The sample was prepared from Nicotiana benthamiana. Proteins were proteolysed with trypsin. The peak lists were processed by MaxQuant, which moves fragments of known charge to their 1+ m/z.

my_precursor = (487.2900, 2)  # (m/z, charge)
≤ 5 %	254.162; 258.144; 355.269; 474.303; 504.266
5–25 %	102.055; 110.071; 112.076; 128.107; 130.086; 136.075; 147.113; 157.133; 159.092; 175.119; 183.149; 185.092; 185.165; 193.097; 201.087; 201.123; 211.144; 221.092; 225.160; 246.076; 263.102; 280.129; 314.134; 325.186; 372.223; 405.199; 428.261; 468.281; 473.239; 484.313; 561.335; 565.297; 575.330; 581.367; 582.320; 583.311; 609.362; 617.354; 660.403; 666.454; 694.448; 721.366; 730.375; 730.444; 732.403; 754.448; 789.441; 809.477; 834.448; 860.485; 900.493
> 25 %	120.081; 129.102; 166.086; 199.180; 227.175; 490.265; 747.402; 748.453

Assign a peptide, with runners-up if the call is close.
- LLKEPLNF | 99%

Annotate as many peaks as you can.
{"imm. E": 102.055, "imm. F": 120.081, "y1": 166.086, "int PL-CO": 183.149, "a2": 199.180, "int PL": 211.144, "b2": 227.175, "int KE": 258.144, "y2-NH3": 263.102, "y2": 280.129, "int PLN": 325.186, "b3": 355.269, "int LKEP": 468.281, "y4-NH3": 473.239, "b4": 484.313, "y4": 490.265, "b5": 581.367, "a6": 666.454, "b6": 694.448, "y6-NH3": 730.375, "y6": 747.402, "y7": 860.485}

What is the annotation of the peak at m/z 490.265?
The m/z 490.265 peak is y4, meaning the last 4 residues (PLNF), charge 1+.

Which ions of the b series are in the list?
b2, b3, b4, b5 and b6.